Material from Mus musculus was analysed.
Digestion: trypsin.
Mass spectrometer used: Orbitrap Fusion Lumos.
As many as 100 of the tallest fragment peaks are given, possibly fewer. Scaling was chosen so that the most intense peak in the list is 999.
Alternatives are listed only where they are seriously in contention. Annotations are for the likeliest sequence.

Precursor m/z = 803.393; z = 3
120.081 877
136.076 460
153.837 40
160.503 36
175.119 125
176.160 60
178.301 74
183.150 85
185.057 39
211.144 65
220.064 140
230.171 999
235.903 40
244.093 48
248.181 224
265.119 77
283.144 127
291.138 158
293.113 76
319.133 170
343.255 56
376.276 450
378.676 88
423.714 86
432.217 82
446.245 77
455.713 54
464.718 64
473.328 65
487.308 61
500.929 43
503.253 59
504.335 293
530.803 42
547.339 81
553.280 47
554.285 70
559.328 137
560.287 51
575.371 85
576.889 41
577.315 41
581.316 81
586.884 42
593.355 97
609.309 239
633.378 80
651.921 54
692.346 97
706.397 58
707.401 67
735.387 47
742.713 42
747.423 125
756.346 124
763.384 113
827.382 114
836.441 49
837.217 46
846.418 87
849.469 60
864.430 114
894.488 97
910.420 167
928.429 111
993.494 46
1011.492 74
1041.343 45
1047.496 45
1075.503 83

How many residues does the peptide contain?
15 residues long.

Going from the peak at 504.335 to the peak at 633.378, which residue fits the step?
The spacing comes out at 129.043. That corresponds to glutamate (E), residue mass 129.043.

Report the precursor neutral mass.
2407.157 Da, obtained as 3 × (m/z − 1.00728).

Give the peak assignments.
120.08	imm F
136.08	imm Y
230.17	intact tag
244.09	NE internal
265.12	YE-CO internal
293.11	YE internal
376.28	y1
446.25	b2
487.31	y2-NH3
504.34	y2
581.32	a3
609.31	b3
633.38	y3
692.35	b4-CH4SO
747.42	y4
756.35	b4
763.38	b5-CH4SO
827.38	b5
864.43	b6-CH4SO
894.49	y5
910.42	b6-H2O
928.43	b6
1075.50	b7

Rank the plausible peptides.
* [TMT6plex]-ESYM[Oxidation]ATFYEFFNEQK[TMT6plex] - very high

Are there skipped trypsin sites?
There are none.

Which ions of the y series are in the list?
y1, y2, y3, y4 and y5.

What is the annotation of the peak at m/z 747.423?
The m/z 747.423 peak is y4, meaning the last 4 residues (NEQK), charge 1+.